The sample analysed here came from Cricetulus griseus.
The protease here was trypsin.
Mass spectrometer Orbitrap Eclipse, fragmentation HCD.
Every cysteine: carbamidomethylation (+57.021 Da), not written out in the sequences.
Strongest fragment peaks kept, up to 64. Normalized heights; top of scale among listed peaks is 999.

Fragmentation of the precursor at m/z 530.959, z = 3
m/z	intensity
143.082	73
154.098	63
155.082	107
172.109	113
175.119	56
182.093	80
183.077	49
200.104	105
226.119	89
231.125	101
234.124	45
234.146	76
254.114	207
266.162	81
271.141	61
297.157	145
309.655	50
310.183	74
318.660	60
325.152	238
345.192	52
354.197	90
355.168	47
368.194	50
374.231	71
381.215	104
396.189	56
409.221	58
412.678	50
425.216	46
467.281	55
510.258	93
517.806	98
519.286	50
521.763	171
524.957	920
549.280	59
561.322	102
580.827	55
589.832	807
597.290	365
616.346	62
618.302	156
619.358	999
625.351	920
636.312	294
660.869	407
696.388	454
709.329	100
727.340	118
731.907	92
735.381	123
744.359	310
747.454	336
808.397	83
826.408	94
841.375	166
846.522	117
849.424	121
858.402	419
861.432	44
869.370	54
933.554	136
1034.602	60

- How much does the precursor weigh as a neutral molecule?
  First m/z − 1.00728, then × 3: 1589.855 Da.

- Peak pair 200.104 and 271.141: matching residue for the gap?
  Difference 71.037, in line with alanine (A) (residue mass 71.037).

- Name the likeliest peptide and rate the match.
  QAAAAGSTSVKPIFSR
Certainty: 0.99
Other candidates: none

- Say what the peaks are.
  619.358: y5 | 524.957: prec-H2O^3+ | 625.351: y12^2+ | 589.832: y11^2+ | 696.388: y14^2+ | 660.869: y13^2+ | 747.454: y6 | 325.152: b4-NH3 | 254.114: b3-NH3 | 933.554: y8 | 727.340: b9-H2O | 846.522: y7 | 172.109: a2 | 200.104: b2 | 561.322: y10^2+ | 517.806: y9^2+ | 826.408: b10-H2O | 731.907: y15^2+ | 182.093: b2-H2O | 310.183: y5^2+ | 143.082: int. AA | 374.231: y6^2+ | 616.346: y12-H2O^2+ | 271.141: b3 | 1034.602: y9 | 409.221: y3 | 175.119: y1 | 396.189: b5-NH3 | 467.281: y8^2+ | 580.827: y11-H2O^2+ | 183.077: b2-NH3
Likely interfering peptide: KHPDASVNFSEFSK (3+), giving 234.146: y2 | 266.162: b2 | 381.215: y3 | 510.258: y4 | 549.280: b5 | 597.290: y5 | 636.312: b6 | 735.381: b7 | 744.359: y6 | 849.424: b8 | 858.402: y7